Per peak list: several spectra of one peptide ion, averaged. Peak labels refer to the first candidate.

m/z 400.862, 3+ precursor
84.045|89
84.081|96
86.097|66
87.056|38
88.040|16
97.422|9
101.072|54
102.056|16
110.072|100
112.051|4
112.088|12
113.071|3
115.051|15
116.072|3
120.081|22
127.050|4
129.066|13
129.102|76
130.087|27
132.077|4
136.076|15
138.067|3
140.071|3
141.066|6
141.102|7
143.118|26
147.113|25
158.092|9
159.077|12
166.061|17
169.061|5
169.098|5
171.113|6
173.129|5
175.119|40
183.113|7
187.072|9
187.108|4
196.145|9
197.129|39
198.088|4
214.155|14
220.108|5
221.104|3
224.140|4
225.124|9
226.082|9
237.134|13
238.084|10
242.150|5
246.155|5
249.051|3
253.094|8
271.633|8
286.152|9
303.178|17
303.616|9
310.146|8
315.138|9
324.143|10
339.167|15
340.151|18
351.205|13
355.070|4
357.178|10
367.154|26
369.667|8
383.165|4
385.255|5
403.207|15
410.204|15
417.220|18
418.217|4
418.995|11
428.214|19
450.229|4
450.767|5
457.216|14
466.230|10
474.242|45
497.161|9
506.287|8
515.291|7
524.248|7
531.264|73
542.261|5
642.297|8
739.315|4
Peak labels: 175.12 y1 +R, 303.18 y2 +Q, 417.22 y3 +N, 474.24 y4 +G, 531.26 y5 +G, 242.15 b2 +QI, 357.18 b3 +D, 428.21 b4 +A, 542.26 b5 +N, 158.09 y1-NH3, 286.15 y2-NH3, 457.22 y4-NH3, 642.30 y6-NH3, 224.14 b2-H2O, 225.12 b2-NH3, 339.17 b3-H2O, 340.15 b3-NH3, 410.20 b4-H2O, 524.25 b5-H2O, 101.07 a1, 214.16 a2, 84.05 imm(Q-NH3), 86.10 imm(L/I), 87.06 imm(N), 88.04 imm(D), 112.09 imm(R-NH3), 418.22 y3 13C
Putative IDs:
  QIDANQGGNQR (prob. 99%)
Calculated monoisotopic mass: 1199.5643 Da
Share of listed intensity explained: 43%
Cleavages seen: 9 of 10
From protein: Protein YdgH (ydgH, P76177)
Protein positions: 157-167
Protein's organism: Escherichia coli

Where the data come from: In terms of species, the sample is from Escherichia coli. MS/MS fragmentation: HCD.